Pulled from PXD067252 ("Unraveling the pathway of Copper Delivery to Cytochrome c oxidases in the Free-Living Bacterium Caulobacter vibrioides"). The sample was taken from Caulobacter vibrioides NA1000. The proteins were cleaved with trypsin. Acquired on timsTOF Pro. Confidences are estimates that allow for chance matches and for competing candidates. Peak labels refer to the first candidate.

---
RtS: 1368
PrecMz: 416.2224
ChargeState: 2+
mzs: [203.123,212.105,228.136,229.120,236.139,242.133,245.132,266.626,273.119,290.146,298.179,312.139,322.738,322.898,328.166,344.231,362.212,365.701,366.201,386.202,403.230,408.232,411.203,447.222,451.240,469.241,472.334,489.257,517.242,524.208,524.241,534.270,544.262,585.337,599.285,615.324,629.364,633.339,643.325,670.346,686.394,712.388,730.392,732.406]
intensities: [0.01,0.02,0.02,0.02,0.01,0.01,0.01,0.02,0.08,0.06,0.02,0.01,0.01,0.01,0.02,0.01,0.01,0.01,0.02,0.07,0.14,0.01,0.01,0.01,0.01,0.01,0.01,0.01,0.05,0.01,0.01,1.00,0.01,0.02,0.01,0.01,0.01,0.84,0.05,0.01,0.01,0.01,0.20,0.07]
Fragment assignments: 290.146 (y2 +DR), 403.230 (y3 +I), 534.270 (y4 +M), 633.339 (y5 +V), 730.392 (y6 +P), 365.701 (y6 2+), 298.179 (b3 +TPV), 273.119 (y2-NH3), 386.202 (y3-NH3), 517.242 (y4-NH3), 615.324 (y5-H2O), 712.388 (y6-H2O), 411.203 (b4-H2O), 229.120 (internal ID), 245.132 (internal MI), 328.166 (internal PVM)
Top hit: TPVMIDR (99%)
PTMs: none | Calculated mass: 830.4320 Da | Precursor error: -2.1 ppm | Explained intensity: 85% | Bond coverage: 5 of 6 | Protein's organism: Caulobacter vibrioides | Measured neutral mass: 830.430 Da